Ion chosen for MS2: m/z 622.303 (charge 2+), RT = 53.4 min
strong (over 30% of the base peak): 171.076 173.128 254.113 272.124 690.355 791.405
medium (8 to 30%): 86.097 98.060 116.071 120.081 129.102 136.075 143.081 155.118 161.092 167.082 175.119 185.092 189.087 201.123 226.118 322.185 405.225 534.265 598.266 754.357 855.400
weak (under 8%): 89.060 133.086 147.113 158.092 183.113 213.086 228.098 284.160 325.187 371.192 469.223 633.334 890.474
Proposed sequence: STTVTGVEM[+15.9949]FR (confidence 0.99)
PTMs: oxidation on M9
Molecular formula: C52H86N14O19S
Share of listed intensity explained: 52%
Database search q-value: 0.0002
Source protein: Elongation factor Tu (tuf, A0A0B6AH72)
Protein positions: 255-265
Taxon: Priestia megaterium
Measured neutral mass: 1242.591 Da
Order not shown by the fragments: S1-T2, T3-V4, G6-V7
Ions assigned:
| m/z | ion |
|---|---|
| 175.119 | y1 |
| 322.185 | y2 |
| 469.223 | y3 |
| 598.266 | y4 |
| 754.357 | y6 |
| 855.400 | y7 |
| 189.087 | b2 |
| 158.092 | y1-NH3 |
| 405.225 | y3-CH4SO |
| 534.265 | y4-CH4SO |
| 633.334 | y5-CH4SO |
| 690.355 | y6-CH4SO |
| 791.405 | y7-CH4SO |
| 890.474 | y8-CH4SO |
| 171.076 | b2-H2O |
| 272.124 | b3-H2O |
| 371.192 | b4-H2O |
| 161.092 | a2 |
| 120.081 | immonium F |

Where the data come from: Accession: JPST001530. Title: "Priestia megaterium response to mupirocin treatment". Sample from Priestia megaterium NBRC 15308 = ATCC 14581. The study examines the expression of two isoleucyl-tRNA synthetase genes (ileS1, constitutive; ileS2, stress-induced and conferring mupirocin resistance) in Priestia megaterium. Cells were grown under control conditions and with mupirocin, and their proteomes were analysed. The sample: strain: NBRC 15308 (ATCC 14581). Proteins were digested with trypsin. Tandem mass spectra were obtained on Q Exactive.